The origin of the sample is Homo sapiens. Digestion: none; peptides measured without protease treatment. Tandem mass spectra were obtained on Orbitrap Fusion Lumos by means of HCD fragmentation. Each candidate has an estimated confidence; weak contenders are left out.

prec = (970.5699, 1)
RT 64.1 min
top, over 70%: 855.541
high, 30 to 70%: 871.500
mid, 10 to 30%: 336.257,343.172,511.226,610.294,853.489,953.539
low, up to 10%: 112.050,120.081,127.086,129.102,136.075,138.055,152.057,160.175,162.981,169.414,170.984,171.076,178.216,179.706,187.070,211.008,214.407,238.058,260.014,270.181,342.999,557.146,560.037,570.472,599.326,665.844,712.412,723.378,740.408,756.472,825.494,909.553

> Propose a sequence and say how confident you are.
{"DARQGVLLV": "99%"}

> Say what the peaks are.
{"187.070": "b2", "270.181": "int GVL", "343.172": "b3", "511.226": "b5-NH3", "610.294": "b6-NH3", "712.412": "a7", "723.378": "b7-NH3", "740.408": "b7", "825.494": "a8", "853.489": "b8", "855.541": "y8", "953.539": "p-NH3"}